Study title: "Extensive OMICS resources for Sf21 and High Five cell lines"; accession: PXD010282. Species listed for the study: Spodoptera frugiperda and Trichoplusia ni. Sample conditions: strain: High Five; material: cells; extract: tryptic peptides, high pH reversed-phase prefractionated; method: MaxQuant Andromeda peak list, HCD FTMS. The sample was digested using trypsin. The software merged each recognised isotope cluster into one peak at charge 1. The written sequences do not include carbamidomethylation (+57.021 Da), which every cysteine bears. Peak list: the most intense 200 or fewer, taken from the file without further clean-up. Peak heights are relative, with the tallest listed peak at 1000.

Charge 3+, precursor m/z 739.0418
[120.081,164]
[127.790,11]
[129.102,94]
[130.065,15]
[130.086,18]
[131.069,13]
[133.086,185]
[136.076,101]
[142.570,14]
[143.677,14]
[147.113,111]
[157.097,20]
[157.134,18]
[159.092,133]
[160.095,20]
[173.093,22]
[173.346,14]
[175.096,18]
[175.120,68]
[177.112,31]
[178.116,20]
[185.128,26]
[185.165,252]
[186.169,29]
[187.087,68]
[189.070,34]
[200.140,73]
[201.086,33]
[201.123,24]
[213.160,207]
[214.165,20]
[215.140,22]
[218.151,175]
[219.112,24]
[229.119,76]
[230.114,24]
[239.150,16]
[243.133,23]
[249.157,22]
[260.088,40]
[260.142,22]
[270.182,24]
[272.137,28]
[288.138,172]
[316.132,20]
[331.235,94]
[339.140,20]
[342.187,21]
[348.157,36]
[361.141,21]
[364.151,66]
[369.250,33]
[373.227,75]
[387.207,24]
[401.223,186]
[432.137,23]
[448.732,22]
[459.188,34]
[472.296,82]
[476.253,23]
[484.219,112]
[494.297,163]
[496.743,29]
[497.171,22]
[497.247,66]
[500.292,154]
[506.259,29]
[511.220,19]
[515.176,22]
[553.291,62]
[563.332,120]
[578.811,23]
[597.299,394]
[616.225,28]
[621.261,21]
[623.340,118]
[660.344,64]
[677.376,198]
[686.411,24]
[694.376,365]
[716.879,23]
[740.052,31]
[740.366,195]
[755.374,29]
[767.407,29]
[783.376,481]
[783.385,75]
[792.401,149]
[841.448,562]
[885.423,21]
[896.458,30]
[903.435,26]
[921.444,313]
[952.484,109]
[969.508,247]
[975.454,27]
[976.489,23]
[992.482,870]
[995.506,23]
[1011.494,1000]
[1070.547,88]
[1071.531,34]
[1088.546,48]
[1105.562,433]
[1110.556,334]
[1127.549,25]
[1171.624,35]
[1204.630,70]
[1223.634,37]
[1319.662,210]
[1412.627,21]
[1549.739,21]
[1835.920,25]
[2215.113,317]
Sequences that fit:
  RDPDLWLDVLAEDNPYKR, probability 0.99
Modified residues: none | Elemental formula: C99H151N27O31 | Calculated monoisotopic mass: 2214.1069 Da | Precursor mass error: -1.5 ppm | Matched intensity: 59% | Backbone bonds with an ion: 13 of 17 | Source protein: Clathrin heavy chain (LOC113493842, A0A7E5VH70) | Residues: 958-975 | Taxon: Trichoplusia ni | Neutral mass: 2214.104 Da | Order not shown by the fragments: R1-D2, P3-D4, P15-K17
Fragment matches:
136.076 immonium Y
157.134 internal LA-CO
159.092 immonium W
160.095 immonium W isotope
173.093 internal AE-CO
175.120 y1+
185.128 internal LA
185.165 internal VL-CO
186.169 internal VL-CO isotope
201.086 internal AE
201.123 internal DL-CO
213.160 internal VL
214.165 internal VL isotope
229.119 internal DL
272.137 b2+
448.732 b7++
484.219 b4+
496.743 y8++
497.247 b8-H2O++
506.259 b8++
553.291 y9++
563.332 y4+
597.299 b5+
660.344 y11++
677.376 y5+
716.879 y12++
740.366 internal PDLWLD
783.376 b6+
792.401 y6+
896.458 b7+
903.435 y7-H2O+
921.444 y7+
975.454 y8-NH3+
992.482 y8+
1011.494 b8+
1088.546 y9-NH3+
1105.562 y9+
1110.556 b9+
1204.630 y10+
1223.634 b10+
1319.662 y11+
2215.113 precursor+